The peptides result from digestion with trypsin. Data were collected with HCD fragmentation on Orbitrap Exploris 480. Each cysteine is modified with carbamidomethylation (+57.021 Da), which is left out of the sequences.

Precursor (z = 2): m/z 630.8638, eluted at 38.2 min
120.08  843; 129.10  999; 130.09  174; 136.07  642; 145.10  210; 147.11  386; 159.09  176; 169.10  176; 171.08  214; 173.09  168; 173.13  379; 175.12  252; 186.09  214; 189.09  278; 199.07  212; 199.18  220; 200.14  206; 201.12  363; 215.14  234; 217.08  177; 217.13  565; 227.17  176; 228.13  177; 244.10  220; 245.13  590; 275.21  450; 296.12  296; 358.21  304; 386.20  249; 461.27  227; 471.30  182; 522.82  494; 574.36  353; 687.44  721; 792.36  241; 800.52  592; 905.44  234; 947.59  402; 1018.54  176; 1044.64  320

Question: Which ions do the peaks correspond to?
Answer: 147.11 -> y1; 275.21 -> y2; 461.27 -> y4; 574.36 -> y5; 687.44 -> y6; 800.52 -> y7; 947.59 -> y8; 1044.64 -> y9; 522.82 -> y9++; 217.08 -> b2; 129.10 -> y1-H2O; 130.09 -> y1-NH3; 199.07 -> b2-H2O; 296.12 -> b3-H2O; 189.09 -> a2; 199.18 -> int IL-CO; 217.13 -> int PF-CO; 227.17 -> int IL; 245.13 -> int PF; 358.21 -> int PFI; 471.30 -> int PFIL; 120.08 -> immonium F

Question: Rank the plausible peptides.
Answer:
1) ESPFILLADKK (prob. 0.99)

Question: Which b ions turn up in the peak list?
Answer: b2.

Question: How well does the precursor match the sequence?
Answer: theoretical_mz=630.8635; error=+0.4 ppm.

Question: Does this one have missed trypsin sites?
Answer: The peptide has 1, after K10.

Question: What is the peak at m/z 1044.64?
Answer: The identity of the m/z 1044.64 peak is y9: the last 9 residues (PFILLADKK), charge 1+.